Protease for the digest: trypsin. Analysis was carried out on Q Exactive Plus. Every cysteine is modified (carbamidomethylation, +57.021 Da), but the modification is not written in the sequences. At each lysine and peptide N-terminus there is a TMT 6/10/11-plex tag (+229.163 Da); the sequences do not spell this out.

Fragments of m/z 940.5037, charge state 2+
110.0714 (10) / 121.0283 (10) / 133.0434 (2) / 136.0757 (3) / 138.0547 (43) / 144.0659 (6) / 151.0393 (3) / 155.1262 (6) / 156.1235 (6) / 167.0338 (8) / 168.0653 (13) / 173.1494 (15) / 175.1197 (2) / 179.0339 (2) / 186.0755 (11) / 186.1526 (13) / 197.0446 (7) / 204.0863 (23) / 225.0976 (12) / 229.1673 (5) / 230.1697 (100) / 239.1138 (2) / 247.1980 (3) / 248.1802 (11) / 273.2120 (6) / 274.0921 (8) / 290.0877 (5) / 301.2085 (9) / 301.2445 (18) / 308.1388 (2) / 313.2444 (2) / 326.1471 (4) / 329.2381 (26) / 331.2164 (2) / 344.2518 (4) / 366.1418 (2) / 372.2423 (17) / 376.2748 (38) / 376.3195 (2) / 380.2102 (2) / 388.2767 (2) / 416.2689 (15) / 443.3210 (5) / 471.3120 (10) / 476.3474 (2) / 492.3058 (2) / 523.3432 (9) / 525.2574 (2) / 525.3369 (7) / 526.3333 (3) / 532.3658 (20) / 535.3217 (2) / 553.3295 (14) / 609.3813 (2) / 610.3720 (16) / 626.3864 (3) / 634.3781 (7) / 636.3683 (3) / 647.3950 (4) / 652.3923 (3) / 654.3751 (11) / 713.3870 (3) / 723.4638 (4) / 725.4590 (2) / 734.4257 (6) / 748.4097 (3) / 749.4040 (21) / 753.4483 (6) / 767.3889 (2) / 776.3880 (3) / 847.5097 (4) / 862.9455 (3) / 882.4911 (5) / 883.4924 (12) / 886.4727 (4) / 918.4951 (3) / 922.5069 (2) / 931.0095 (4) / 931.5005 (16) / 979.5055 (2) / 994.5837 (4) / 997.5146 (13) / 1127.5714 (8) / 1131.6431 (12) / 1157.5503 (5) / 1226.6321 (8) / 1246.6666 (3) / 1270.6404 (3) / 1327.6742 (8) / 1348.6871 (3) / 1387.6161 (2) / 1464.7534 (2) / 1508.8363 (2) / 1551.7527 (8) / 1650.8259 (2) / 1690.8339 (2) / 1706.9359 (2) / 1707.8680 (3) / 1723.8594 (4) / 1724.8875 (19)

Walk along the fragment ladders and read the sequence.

A precursor at m/z 940.5037 with charge 2+ means a neutral mass of 1878.993 Da.

The y series goes from the C-terminus, and its starting value is water plus a proton (19.018):
y1 376.2748: +357.2570 = K(+229.16)
y2 523.3432: +147.0684 = F
y3 610.3720: +87.0288 = S
y4 723.4638: +113.0918 = L/I
y5 883.4924: +160.0286 = C(+57.02)
y7 1127.5714: +244.0790 = possibly D + E, or M(+15.99) + P
y8 1226.6321: +99.0607 = V
y9 1327.6742: +101.0421 = T
y11 1551.7527: +224.0785 = possibly H + S
What is left from the last y ion to MH+: 328.25 = V with the terminal +229.16

We read the b series from the N-terminus, starting from a proton (1.007):
b1 329.2381: +328.2308 = V with the terminal +229.16
b2 416.2689: +87.0308 = S
b3 553.3295: +137.0606 = H
b4 654.3751: +101.0456 = T
b5 753.4483: +99.0732 = V
b6 882.4911: +129.0428 = E
b7 997.5146: +115.0235 = D
b8 1157.5503: +160.0357 = C(+57.02)
b9 1270.6404: +113.0901 = L/I
End of the b ladder to MH+ - H2O: 591.35 = a stretch that the mass alone does not identify

The matching sequence is VSHTVEDCLSFK, which has a calculated mass of 1878.992 Da. The ladders do not distinguish L from I.

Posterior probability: 0.99
Labelled peaks:
m/z 376.2748: y1+
m/z 523.3432: y2+
m/z 610.3720: y3+
m/z 723.4638: y4+
m/z 883.4924: y5+
m/z 1127.5714: y7+
m/z 1226.6321: y8+
m/z 1327.6742: y9+
m/z 1464.7534: y10+
m/z 1551.7527: y11+
m/z 776.3880: y11++
m/z 329.2381: b1+
m/z 416.2689: b2+
m/z 553.3295: b3+
m/z 654.3751: b4+
m/z 753.4483: b5+
m/z 882.4911: b6+
m/z 997.5146: b7+
m/z 1157.5503: b8+
m/z 1270.6404: b9+
m/z 767.3889: y11-H2O++
m/z 535.3217: b3-H2O+
m/z 636.3683: b4-H2O+
m/z 979.5055: b7-H2O+
m/z 301.2445: a1+
m/z 388.2767: a2+
m/z 525.3369: a3+
m/z 626.3864: a4+
m/z 931.5005: prec-H2O++
m/z 326.1471: int(SHT)
m/z 110.0714: Imm-H
m/z 133.0434: Imm-C(cam)
m/z 230.1697: tag ion